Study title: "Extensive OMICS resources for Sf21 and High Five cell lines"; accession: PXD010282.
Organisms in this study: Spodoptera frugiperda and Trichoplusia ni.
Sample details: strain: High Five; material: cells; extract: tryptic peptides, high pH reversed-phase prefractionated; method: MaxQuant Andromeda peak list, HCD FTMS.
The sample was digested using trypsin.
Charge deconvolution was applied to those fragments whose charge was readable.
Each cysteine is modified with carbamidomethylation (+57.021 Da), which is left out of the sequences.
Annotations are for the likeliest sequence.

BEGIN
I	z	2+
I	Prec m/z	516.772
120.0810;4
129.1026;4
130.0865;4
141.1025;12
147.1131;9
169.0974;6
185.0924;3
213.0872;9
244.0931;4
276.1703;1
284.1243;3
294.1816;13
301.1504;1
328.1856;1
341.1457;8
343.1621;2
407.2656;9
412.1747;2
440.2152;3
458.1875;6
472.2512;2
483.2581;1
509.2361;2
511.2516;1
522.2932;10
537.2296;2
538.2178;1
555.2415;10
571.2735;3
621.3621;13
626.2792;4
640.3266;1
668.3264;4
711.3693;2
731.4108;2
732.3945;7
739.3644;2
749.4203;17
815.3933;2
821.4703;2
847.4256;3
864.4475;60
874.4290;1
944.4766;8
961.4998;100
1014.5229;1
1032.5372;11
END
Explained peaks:
120.0810	immonium F
129.1026	y1-H2O
130.0865	y1-NH3
141.1025	a2
147.1131	y1
169.0974	b2
185.0924	int. PD-CO
213.0872	int. PD
244.0931	int. DQ
276.1703	y2-H2O
284.1243	b3
294.1816	y2
328.1856	int. VDI
341.1457	int. PDQ
343.1621	int. DQV
407.2656	y3
440.2152	int. PDQV
458.1875	int. DQVD
472.2512	y8-H2O++
483.2581	a5
511.2516	b5
522.2932	y4
555.2415	int. PDQVD
621.3621	y5
626.2792	b6
668.3264	int. PDQVDI
711.3693	a7
731.4108	y6-H2O
732.3945	y6-NH3
739.3644	b7
749.4203	y6
847.4256	y7-NH3
864.4475	y7
944.4766	y8-NH3
961.4998	y8
1032.5372	precursor
Best candidate: APDQVDIFK
Est. probability: 99%
Modifications: none
Chemical formula: C47H73N11O15
Theoretical neutral mass: 1031.5288 Da
Bond coverage: 8 of 8
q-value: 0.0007
Observed mass: 1031.529 Da
Order not shown by the fragments: none